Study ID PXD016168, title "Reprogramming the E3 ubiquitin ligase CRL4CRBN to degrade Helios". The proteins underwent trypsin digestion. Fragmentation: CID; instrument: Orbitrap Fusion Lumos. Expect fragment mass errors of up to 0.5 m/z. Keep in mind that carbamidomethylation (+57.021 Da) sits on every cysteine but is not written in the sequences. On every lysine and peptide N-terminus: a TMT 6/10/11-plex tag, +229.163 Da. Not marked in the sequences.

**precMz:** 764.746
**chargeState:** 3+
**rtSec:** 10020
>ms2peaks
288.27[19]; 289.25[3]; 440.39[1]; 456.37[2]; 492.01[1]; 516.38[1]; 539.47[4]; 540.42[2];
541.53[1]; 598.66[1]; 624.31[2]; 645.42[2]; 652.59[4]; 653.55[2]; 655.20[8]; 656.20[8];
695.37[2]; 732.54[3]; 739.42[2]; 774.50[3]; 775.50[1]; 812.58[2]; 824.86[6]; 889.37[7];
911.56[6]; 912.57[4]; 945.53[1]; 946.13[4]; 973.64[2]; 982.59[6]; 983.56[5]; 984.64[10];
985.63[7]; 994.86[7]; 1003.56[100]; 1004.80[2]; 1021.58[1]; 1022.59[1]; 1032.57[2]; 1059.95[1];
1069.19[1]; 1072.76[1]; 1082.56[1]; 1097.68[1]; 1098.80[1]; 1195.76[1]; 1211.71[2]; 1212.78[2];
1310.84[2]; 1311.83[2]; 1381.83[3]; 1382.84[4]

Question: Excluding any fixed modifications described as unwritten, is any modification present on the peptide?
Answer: None.

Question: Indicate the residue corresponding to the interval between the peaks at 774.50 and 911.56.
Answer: Taking the difference yields 137.06, in agreement with histidine (H), residue mass 137.06.

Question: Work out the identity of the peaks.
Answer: 288.27 -> y2 +LR, 645.42 -> y5 +EID, 774.50 -> y6 +E, 911.56 -> y7 +H, 456.37 -> y7++, 982.59 -> y8 +A, 655.20 -> y11++ +LNV, 440.39 -> b2 +PL, 539.47 -> b3 +V, 652.59 -> b4 +L, 812.58 -> b5 +C, 984.64 -> b7 +GD, 1097.68 -> b8 +L, 1211.71 -> b9 +N, 1310.84 -> b10 +V, 1381.83 -> b11 +A, 656.20 -> b10++ or y17+++, 540.42 -> b3 13C, 653.55 -> b4 13C, 775.50 -> y6 13C, 912.57 -> y7 13C, 985.63 -> b7 13C

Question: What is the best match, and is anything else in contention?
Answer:
1. PLVLCGDLNVAHEEIDLR (confident, 99%)

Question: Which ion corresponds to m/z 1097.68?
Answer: m/z 1097.68 represents b8, namely the first 8 residues (PLVLCGDL), charge 1+.

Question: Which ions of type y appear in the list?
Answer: y2, y5, y6, y7, y8 and y11.